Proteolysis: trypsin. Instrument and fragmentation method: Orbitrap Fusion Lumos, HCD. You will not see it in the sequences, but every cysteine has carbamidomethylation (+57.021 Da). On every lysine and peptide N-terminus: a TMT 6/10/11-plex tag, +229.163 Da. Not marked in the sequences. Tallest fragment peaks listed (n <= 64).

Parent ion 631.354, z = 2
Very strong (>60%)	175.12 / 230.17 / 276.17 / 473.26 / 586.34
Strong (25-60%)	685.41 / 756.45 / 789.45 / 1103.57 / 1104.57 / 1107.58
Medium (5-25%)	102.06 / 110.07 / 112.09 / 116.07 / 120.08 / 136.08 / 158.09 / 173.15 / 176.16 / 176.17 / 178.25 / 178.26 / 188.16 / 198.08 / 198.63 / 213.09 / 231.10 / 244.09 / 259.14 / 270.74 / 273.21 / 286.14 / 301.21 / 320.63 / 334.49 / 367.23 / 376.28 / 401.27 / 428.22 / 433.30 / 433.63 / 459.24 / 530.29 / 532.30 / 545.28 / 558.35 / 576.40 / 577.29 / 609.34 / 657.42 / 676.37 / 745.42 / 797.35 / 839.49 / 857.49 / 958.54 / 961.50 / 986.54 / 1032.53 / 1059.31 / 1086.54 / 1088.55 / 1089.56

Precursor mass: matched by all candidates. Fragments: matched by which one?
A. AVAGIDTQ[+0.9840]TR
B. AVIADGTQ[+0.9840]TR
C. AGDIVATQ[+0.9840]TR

Chosen: C (AGDIVATQ[+0.9840]TR). Ion types: b and y; matched: 7 for A, 7 for B and 13 for C.

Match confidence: secure
Fragment matches:
  112.09 imm(R-NH3)
  158.09 y1-NH3
  175.12 y1
  213.09 internal TQ[+0.9840]-H2O
  230.17 tag ion
  231.10 internal TQ[+0.9840]
  259.14 y2-NH3
  273.21 a1
  276.17 y2
  286.14 internal GDI
  301.21 b1
  473.26 b3
  558.35 a4
  577.29 y5
  586.34 b4
  657.42 a5
  676.37 y6
  685.41 b5
  756.45 b6
  789.45 y7
  839.49 b7-H2O
  857.49 b7
  961.50 y9
  986.54 b8